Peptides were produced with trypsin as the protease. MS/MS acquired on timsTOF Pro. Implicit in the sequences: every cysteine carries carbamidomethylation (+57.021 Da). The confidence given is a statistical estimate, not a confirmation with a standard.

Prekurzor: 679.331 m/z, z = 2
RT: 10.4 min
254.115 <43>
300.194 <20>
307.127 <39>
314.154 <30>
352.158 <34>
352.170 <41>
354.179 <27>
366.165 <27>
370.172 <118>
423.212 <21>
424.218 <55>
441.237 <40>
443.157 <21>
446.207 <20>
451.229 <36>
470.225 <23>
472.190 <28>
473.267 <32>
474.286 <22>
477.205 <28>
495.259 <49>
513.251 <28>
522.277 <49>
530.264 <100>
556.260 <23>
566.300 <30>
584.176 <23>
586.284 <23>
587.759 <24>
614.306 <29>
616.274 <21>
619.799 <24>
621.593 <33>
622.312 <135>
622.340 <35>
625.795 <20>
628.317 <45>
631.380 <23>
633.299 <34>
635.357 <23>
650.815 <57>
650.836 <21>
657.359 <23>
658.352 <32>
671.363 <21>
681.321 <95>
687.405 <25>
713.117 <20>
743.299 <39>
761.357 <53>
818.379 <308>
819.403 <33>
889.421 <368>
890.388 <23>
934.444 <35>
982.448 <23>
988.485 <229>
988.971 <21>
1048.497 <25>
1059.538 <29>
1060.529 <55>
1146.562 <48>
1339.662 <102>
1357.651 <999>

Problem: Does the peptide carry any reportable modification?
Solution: No, nothing to report.

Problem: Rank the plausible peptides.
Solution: GGPSAVAGHEAGGYK (prob. 0.99)

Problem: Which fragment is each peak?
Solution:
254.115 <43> n/a
300.194 <20> n/a
307.127 <39> n/a
314.154 <30> n/a
352.158 <34> b5-H2O
352.170 <41> n/a
354.179 <27> n/a
366.165 <27> n/a
370.172 <118> b5
423.212 <21> n/a
424.218 <55> y4
441.237 <40> n/a
443.157 <21> n/a
446.207 <20> n/a
451.229 <36> b6-H2O
470.225 <23> n/a
472.190 <28> n/a
473.267 <32> n/a
474.286 <22> n/a
477.205 <28> n/a
495.259 <49> y5
513.251 <28> n/a
522.277 <49> b7-H2O
530.264 <100> y11++
556.260 <23> n/a
566.300 <30> n/a
584.176 <23> n/a
586.284 <23> n/a
587.759 <24> n/a
614.306 <29> n/a
616.274 <21> n/a
619.799 <24> n/a
621.593 <33> n/a
622.312 <135> y13++
622.340 <35> n/a
625.795 <20> n/a
628.317 <45> n/a
631.380 <23> n/a
633.299 <34> n/a
635.357 <23> n/a
650.815 <57> y14++
650.836 <21> n/a
657.359 <23> n/a
658.352 <32> n/a
671.363 <21> n/a
681.321 <95> n/a
687.405 <25> n/a
713.117 <20> n/a
743.299 <39> n/a
761.357 <53> y7
818.379 <308> y8
819.403 <33> n/a
889.421 <368> y9
890.388 <23> n/a
934.444 <35> b11
982.448 <23> n/a
988.485 <229> y10
988.971 <21> n/a
1048.497 <25> b13
1059.538 <29> y11
1060.529 <55> n/a
1146.562 <48> y12
1339.662 <102> n/a
1357.651 <999> p

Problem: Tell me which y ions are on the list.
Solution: y4, y5, y7, y8, y9, y10, y11, y12, y13 and y14.

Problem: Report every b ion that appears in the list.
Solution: b5, b11 and b13.

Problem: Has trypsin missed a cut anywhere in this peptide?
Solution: Zero missed sites.